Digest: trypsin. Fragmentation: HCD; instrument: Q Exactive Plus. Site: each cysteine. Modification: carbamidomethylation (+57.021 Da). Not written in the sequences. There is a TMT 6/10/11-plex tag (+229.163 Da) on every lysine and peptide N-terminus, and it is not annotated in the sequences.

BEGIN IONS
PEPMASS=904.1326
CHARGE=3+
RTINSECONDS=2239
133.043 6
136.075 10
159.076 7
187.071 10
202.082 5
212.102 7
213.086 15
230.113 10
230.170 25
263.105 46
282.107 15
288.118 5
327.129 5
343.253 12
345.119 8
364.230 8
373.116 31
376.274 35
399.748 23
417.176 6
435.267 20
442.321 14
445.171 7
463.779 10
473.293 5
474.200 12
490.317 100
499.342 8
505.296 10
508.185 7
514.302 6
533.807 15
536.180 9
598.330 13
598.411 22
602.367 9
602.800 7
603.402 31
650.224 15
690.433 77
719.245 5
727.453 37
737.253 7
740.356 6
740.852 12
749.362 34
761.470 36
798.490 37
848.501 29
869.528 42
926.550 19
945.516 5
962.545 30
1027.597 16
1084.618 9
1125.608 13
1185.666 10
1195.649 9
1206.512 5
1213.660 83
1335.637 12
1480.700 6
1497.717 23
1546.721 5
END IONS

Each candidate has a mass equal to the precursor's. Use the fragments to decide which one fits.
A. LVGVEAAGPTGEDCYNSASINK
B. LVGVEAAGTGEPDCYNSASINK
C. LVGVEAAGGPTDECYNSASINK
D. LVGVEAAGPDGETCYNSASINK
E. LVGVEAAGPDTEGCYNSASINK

Pick B, LVGVEAAGTGEPDCYNSASINK. For the b and y ions, the match counts are 16 for A, 21 for B, 16 for C, 17 for D and 16 for E.

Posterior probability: 99%
Identified fragments: 133.043 = Imm-C(cam), 136.075 = Imm-Y, 159.076 = int(GT), 187.071 = int(GE), 202.082 = int(NS), 212.102 = int(AGT-18), 213.086 = int(PD), 230.113 = int(AGT), 230.170 = tag ion, 288.118 = int(TGE), 343.253 = b1, 373.116 = int(PDC), 376.274 = y1, 442.321 = b2, 473.293 = y2-17, 490.317 = y2, 499.342 = b3, 536.180 = int(PDCY), 598.411 = b4, 603.402 = y3, 650.224 = int(PDCYN), 690.433 = y4, 727.453 = b5, 737.253 = int(PDCYNS), 740.356 = y11-18(2+), 740.852 = y11-17(2+), 749.362 = y11(2+), 761.470 = y5, 798.490 = b6, 848.501 = y6, 869.528 = b7, 926.550 = b8, 945.516 = y7-17, 962.545 = y7, 1027.597 = b9, 1084.618 = b10, 1125.608 = y8, 1185.666 = a11, 1195.649 = b11-18, 1213.660 = b11, 1480.700 = y11-17, 1497.717 = y11